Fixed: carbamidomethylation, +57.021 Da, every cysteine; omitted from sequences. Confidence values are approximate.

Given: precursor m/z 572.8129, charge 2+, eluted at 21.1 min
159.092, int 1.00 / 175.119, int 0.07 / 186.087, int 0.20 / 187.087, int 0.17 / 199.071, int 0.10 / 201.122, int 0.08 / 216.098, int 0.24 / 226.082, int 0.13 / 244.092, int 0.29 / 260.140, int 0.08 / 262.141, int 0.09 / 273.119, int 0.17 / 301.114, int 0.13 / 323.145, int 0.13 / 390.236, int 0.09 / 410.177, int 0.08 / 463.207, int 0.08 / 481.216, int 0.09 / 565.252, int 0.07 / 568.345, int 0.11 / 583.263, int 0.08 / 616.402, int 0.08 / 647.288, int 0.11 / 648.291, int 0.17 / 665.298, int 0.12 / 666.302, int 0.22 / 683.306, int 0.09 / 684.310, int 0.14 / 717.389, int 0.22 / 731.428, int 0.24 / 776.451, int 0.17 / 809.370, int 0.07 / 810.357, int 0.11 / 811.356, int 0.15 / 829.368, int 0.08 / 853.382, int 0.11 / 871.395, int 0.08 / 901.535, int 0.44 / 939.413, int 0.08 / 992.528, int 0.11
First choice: NEGIDLLKDK
Posterior probability: 0.99
Theoretical neutral mass: 1143.6136 Da | Intensity explained: 30%
Ion assignments: 216.098: a2 | 226.082: b2-H2O | 244.092: b2 | 262.141: y2 | 273.119: a3 | 301.114: b3 | 390.236: y3 | 616.402: y5 | 731.428: y6 | 901.535: y8

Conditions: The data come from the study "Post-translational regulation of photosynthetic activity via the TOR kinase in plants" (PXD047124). Material from Nicotiana benthamiana was analysed. Sample conditions: material: leaf; treatment: biotin labelling; time: 30 min; extract: streptavidin enrichment of biotinylated proteins. For digestion, trypsin was used. The fragmentation method was HCD, and the measurements were made on Q Exactive.